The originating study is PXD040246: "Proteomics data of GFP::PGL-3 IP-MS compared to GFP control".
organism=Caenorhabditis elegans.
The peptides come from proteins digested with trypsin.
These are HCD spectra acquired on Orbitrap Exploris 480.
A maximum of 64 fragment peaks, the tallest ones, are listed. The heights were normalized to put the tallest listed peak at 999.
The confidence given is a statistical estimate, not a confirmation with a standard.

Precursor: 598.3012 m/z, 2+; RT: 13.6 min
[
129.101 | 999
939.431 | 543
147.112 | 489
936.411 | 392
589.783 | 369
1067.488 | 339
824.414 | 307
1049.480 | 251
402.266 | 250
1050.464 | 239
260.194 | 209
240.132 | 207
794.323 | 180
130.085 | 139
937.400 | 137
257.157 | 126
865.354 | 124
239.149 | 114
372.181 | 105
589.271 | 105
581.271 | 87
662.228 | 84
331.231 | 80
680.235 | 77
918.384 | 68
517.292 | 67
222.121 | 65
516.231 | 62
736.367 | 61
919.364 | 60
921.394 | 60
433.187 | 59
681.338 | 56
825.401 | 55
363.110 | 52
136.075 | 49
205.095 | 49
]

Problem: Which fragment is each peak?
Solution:
- 129.101: y1-H2O
- 130.085: y1-NH3
- 136.075: Imm-Y
- 147.112: y1
- 239.149: b2-H2O
- 240.132: b2-NH3
- 257.157: b2
- 260.194: y2
- 331.231: y3
- 372.181: b3
- 402.266: y4
- 433.187: b8^2+
- 516.231: b5
- 517.292: y5
- 589.783: parent-NH3^2+
- 794.323: b7
- 824.414: y8
- 865.354: b8
- 918.384: b9-H2O
- 919.364: b9-NH3
- 936.411: b9
- 939.431: y9
- 1049.480: b10
- 1050.464: y10-NH3
- 1067.488: y10

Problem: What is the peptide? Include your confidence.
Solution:
#1 KQDGSYDAAIK [0.99]

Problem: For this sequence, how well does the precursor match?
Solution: Theoretical m/z 598.3013; mass error -0.2 ppm.